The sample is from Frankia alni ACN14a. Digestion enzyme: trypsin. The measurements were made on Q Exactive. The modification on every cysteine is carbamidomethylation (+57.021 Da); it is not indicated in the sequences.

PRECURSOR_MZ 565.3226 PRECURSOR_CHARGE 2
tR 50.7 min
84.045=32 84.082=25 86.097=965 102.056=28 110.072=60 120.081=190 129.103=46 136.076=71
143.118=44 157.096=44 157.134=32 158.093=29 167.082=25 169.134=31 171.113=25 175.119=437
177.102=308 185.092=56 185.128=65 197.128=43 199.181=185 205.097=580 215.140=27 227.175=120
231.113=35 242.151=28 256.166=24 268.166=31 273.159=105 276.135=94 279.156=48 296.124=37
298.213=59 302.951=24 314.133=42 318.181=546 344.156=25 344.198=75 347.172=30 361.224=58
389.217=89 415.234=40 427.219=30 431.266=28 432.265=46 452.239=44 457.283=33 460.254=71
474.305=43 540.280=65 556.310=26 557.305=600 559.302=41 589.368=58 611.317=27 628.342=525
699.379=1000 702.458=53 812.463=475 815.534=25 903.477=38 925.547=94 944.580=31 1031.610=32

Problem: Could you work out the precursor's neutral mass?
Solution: Evaluating 2 × (m/z − 1.00728) gives 1128.631 Da.

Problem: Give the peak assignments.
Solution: {"y1": 175.12, "y4": 460.25, "y5": 557.31, "y5^2+": 279.16, "y6": 628.34, "y7": 699.38, "y8": 812.46, "y9": 925.55, "b2": 205.10, "b3": 318.18, "b4": 431.27, "y1-NH3": 158.09, "y3-NH3": 344.16, "y5-NH3": 540.28, "y6-NH3": 611.32, "a2": 177.10, "internal-VA-CO": 143.12, "internal-LA-CO": 157.13, "internal-PV-CO": 169.13, "internal-VA": 171.11, "internal-LA": 185.13, "internal-PV": 197.13, "internal-LL-CO": 199.18, "internal-LL": 227.18, "internal-LAA": 256.17, "internal-APV": 268.17, "internal-LLA": 298.21, "L/I immonium": 86.10, "F immonium": 120.08}

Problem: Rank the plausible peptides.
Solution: GFLLAAPVADR [99%]